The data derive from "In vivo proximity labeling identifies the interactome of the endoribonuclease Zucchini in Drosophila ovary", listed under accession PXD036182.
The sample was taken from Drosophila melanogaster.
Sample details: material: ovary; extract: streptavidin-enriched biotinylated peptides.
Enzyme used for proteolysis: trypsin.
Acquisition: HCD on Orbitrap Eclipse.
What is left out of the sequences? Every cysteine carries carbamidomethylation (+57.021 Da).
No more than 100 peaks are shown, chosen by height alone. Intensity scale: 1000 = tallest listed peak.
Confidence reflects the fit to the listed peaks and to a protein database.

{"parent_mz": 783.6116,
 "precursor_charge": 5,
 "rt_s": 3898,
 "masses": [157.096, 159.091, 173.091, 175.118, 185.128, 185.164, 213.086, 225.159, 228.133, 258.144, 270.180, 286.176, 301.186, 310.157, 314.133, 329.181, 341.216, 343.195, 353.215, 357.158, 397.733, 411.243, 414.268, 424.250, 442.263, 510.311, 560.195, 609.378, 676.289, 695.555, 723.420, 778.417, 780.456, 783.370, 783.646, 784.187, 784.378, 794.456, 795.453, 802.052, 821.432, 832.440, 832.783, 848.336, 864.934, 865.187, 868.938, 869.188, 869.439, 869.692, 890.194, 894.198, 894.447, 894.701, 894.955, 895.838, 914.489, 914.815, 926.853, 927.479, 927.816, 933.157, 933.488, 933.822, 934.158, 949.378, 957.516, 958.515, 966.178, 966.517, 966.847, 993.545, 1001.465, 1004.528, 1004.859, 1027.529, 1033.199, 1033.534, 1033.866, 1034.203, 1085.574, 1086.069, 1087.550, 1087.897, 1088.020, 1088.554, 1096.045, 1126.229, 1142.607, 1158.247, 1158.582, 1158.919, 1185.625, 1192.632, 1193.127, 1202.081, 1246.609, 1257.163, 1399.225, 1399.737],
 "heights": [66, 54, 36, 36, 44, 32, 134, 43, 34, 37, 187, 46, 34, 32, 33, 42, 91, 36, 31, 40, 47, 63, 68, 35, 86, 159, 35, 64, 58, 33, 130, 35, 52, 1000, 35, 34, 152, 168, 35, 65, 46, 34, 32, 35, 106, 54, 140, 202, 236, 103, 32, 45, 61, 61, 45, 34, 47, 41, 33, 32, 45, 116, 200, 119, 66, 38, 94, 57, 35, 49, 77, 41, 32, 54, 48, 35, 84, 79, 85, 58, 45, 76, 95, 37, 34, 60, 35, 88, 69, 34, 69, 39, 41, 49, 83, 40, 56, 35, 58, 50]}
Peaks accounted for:
m/z 175.12: y1
m/z 411.24: y3
m/z 510.31: y4
m/z 609.38: y5
m/z 723.42: y6
m/z 794.46: y7
m/z 397.73: y7 2+
m/z 957.52: y8
m/z 1185.63: y10
m/z 1085.57: y18 2+
m/z 1192.63: y20 2+
m/z 1399.23: y24 2+
m/z 933.16: y24 3+
m/z 966.18: y25 3+
m/z 1033.20: y27 3+
m/z 1087.55: y28 3+
m/z 1158.25: y30 3+
m/z 157.10: b2
m/z 270.18: b3
m/z 341.22: b4
m/z 442.26: b5
m/z 424.25: b5-H2O
m/z 414.27: a5
m/z 286.18: int(LAT)
m/z 314.13: int(TPD)
m/z 329.18: int(TLN)
m/z 343.20: int(LQT)
m/z 676.29: int(PDYSNV)
m/z 795.45: y7 isotope
m/z 933.49: y24 3+ isotope
m/z 933.82: y24 3+ 2nd isotope
m/z 934.16: y24 3+ 3rd isotope
m/z 958.52: y8 isotope
m/z 966.52: y25 3+ isotope
m/z 966.85: y25 3+ 2nd isotope
m/z 1033.53: y27 3+ isotope
m/z 1033.87: y27 3+ 2nd isotope
m/z 1034.20: y27 3+ 3rd isotope
m/z 1086.07: y18 2+ isotope
m/z 1158.58: y30 3+ isotope
m/z 1158.92: y30 3+ 2nd isotope
m/z 1193.13: y20 2+ isotope
m/z 1399.74: y24 2+ isotope
Possible identities:
1. GVLATPDYSNVGDLQTLNMKLRNDLDLYANVVHVR, 99%
Modifications: none | Chemical formula: C171H277N49O54S | Calculated mass: 3913.0156 Da | Backbone bonds with an ion: 18 of 34 | From protein: Isocitric dehydrogenase subunit beta (Idh3b, Q9VD58) | Position in protein: 101-135 | Precursor neutral mass: 3913.022 Da